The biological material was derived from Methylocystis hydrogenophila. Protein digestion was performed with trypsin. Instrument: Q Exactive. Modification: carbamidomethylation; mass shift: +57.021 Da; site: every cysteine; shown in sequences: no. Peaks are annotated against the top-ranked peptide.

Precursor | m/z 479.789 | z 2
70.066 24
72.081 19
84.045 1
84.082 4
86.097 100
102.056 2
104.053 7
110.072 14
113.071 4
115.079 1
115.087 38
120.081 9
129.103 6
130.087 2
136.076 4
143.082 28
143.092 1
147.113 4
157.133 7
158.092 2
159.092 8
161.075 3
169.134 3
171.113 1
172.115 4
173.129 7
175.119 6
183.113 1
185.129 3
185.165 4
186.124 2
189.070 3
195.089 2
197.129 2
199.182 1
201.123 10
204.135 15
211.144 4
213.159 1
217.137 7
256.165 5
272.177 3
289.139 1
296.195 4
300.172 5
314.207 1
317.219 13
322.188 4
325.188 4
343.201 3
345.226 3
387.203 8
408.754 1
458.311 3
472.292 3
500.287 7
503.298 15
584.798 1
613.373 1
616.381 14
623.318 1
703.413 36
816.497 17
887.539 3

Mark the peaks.
* 147.113 = y1 +K
* 204.135 = y2 +G
* 317.219 = y3 +I
* 503.298 = y4 +W
* 616.381 = y5 +I
* 703.413 = y6 +S
* 816.497 = y7 +L
* 408.754 = y7²⁺
* 887.539 = y8 +A
* 143.082 = b2 +AA
* 256.165 = b3 +L
* 343.201 = b4 +S
* 129.103 = y1-H2O
* 130.087 = y1-NH3
* 186.124 = y2-H2O
* 325.188 = b4-H2O
* 115.087 = a2
* 157.133 = int. AL-CO
* 171.113 = int. IG
* 173.129 = int. LS-CO
* 183.113 = int. LS-H2O
* 185.129 = int. AL
* 201.123 = int. LS
* 272.177 = int. IW-CO
* 296.195 = int. LSI-H2O
* 300.172 = int. IW
* 314.207 = int. LSI
* 387.203 = int. SIW
* 500.287 = int. LSIW
* 84.082 = Imm-K-NH3
* 86.097 = Imm-L/I
* 159.092 = Imm-W

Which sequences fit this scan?
AALSIWIGK
Certainty: 0.99

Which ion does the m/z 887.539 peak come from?
What appears at m/z 887.539 is y8, namely the last 8 residues (ALSIWIGK), charge 1+.